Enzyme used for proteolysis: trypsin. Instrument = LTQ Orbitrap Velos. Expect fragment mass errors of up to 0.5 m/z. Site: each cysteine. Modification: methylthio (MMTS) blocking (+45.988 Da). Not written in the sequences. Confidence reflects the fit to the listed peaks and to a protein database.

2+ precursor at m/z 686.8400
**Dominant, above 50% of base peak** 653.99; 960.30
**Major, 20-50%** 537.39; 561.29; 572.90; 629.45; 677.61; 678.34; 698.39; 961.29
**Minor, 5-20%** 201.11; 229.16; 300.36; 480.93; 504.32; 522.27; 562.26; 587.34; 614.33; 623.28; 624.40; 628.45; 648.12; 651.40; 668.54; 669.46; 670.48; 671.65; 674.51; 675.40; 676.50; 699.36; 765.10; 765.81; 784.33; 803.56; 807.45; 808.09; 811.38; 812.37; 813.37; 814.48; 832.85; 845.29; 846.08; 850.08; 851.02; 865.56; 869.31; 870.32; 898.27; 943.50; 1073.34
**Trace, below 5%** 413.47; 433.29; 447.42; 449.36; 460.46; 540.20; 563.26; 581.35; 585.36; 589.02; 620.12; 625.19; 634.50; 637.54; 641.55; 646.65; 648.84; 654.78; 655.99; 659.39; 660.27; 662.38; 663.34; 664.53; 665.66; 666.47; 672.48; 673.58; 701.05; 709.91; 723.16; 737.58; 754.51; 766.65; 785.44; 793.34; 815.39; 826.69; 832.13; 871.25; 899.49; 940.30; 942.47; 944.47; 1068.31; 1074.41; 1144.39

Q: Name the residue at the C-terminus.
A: Lysine, K.

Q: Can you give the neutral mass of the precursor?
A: 1371.665 Da; that is (m/z − 1.00728) times 2.

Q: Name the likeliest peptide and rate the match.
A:
- DLAICIHGAQGTK (0.99)

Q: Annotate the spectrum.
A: 201.11 a2 | 229.16 b2 | 433.29 y4 | 480.93 y9++ | 504.32 y5 | 537.39 y10++ | 561.29 y6 | 562.26 b5 | 563.26 b5 isotope | 572.90 y11++ | 629.45 y12++ | 698.39 y7 | 699.36 y7 isotope | 784.33 a7 | 811.38 y8 | 812.37 b7 | 813.37 b7 isotope | 869.31 b8 | 942.47 y9-H2O | 960.30 y9 | 961.29 y9 isotope

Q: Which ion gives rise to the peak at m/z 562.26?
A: The signal at m/z 562.26 is annotated b5: the first 5 residues (DLAIC), charge 1+.

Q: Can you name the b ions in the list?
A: b2, b5, b7 and b8.